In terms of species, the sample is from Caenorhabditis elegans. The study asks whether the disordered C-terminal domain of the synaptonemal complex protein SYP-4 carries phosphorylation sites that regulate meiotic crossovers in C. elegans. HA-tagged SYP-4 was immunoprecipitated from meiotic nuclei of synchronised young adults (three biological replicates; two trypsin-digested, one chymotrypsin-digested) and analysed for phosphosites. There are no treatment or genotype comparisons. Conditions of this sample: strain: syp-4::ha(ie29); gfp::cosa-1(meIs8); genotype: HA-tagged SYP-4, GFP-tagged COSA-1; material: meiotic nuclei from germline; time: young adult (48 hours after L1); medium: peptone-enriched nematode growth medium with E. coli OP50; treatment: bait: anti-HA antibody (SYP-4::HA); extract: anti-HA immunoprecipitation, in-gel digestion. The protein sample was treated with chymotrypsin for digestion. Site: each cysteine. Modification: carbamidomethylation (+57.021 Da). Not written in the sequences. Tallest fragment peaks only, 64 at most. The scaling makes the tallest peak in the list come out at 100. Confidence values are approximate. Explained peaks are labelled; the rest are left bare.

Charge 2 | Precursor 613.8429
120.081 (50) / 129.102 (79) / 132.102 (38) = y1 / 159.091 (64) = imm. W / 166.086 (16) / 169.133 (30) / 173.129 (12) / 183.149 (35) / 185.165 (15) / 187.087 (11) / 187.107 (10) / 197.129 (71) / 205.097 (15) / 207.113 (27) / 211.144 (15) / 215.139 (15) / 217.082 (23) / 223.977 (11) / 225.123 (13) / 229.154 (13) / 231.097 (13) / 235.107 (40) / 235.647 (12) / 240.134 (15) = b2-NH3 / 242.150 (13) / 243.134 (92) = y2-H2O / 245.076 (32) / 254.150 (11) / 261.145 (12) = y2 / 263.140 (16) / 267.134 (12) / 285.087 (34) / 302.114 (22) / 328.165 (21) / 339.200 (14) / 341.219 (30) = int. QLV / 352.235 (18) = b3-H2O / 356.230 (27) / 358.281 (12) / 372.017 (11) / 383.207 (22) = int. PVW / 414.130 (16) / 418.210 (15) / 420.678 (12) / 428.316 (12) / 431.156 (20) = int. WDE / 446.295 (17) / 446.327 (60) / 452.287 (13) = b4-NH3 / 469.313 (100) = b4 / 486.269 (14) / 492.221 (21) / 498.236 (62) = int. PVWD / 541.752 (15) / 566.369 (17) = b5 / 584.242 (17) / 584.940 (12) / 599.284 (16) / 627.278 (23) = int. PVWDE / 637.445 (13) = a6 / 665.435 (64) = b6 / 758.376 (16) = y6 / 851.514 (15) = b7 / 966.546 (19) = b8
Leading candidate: KQLVPVWDEL [99%]
Chemical formula: C58H91N13O16 | Theoretical neutral mass: 1225.6707 Da | Error: +0.5 ppm | Matched intensity: 40% | Species: Caenorhabditis elegans | Measured neutral mass: 1225.671 Da | Cleavage: one end was not made by the enzyme | Order not shown by the fragments: K1-V4